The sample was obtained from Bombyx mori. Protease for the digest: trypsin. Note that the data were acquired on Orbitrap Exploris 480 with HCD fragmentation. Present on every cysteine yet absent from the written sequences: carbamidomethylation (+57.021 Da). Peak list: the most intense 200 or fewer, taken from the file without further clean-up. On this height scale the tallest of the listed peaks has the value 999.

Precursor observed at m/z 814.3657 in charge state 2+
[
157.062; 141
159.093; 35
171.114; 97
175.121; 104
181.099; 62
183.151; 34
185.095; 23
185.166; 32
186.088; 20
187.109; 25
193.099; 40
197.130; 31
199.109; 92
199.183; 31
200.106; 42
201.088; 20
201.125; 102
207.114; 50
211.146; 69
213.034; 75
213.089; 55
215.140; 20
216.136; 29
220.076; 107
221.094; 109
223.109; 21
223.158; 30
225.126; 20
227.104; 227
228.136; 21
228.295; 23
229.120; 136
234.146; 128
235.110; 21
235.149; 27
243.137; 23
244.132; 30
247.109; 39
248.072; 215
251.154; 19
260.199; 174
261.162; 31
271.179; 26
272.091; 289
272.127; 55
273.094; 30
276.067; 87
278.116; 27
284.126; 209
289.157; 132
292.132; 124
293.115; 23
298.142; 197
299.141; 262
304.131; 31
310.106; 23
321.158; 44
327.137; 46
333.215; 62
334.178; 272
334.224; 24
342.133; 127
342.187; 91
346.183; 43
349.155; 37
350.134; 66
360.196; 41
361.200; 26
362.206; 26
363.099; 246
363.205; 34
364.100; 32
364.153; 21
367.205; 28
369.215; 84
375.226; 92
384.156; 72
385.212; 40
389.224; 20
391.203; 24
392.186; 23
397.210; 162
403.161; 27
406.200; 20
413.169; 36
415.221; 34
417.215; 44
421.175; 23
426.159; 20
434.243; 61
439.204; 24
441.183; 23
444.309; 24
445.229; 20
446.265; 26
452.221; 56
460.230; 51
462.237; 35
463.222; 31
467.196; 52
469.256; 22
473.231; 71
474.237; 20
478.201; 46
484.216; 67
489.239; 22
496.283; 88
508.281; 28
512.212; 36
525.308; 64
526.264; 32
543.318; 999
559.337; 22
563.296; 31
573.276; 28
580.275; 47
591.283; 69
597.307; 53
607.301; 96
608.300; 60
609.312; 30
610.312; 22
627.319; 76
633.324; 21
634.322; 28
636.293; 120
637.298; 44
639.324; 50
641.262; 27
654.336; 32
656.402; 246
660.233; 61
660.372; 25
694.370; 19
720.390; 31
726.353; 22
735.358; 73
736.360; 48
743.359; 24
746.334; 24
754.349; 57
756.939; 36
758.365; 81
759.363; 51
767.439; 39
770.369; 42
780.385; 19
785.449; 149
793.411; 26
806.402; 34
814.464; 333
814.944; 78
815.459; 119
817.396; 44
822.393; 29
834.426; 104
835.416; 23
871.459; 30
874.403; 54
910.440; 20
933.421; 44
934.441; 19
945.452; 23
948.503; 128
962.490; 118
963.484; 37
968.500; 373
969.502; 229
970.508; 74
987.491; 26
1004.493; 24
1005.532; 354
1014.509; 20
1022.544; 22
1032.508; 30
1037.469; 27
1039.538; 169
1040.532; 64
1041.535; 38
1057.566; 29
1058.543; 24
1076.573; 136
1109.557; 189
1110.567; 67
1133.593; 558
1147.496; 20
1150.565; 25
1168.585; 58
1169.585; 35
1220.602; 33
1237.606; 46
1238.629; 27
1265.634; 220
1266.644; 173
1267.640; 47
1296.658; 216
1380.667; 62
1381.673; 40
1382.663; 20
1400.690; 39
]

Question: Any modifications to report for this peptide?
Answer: No reportable modification.

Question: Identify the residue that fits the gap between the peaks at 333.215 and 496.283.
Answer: Observed difference: 163.068. Matching residue: tyrosine (Y). Residue mass: 163.063.

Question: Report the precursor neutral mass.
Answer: First m/z − 1.00728, then × 2: 1626.717 Da.

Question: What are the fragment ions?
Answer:
y2: 234.146
y3: 333.215
y4: 496.283
y5: 627.319
y6: 758.365
y8: 968.500
y9: 1039.538
y10: 1168.585
y11: 1265.634
y11++: 633.324
y12: 1380.667
b2: 248.072
b3: 363.099
b6: 660.233
y2-H2O: 216.136
y5-H2O: 609.312
y10-H2O: 1150.565
a2: 220.076
y2 isotope: 235.149
b3 isotope: 364.100
y5-H2O isotope: 610.312
y6 isotope: 759.363
y8 isotope: 969.502
y8 2nd isotope: 970.508
y9 isotope: 1040.532
y9 2nd isotope: 1041.535
y10 isotope: 1169.585
y11 isotope: 1266.644
y11 2nd isotope: 1267.640
y12 isotope: 1381.673

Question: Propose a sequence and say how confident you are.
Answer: SCDPEAPLMMYVSK
Reliability: confident, 99%